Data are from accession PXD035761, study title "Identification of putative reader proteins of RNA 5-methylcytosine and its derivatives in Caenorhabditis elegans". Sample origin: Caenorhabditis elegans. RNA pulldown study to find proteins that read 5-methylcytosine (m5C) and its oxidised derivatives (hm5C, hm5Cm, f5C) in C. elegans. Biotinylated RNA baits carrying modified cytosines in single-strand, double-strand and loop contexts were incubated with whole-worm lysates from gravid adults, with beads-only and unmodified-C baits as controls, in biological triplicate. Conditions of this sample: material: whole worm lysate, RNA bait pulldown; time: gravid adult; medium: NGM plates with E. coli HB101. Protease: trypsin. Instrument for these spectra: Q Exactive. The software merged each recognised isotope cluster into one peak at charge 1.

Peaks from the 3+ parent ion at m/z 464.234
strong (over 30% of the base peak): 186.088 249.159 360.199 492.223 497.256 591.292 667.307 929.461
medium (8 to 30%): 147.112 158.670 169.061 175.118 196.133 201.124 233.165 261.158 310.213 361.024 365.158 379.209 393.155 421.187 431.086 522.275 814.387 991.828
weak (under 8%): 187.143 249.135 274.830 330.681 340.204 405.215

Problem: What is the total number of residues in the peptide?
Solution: The peptide has 12 residues.

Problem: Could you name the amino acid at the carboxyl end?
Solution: Arginine (R)

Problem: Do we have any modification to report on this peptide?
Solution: Modifications to report: none.

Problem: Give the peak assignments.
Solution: 175.118 (y1), 360.199 (y3), 497.256 (y4), 249.135 (y4(2+)), 379.209 (y6(2+)), 929.461 (y8), 186.088 (b2), 169.061 (b2-NH3), 233.165 (int(FI-CO)), 261.158 (int(FI)), 405.215 (int(QYL))

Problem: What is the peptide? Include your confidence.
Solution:
#1 GQYLGDFIHANR	99%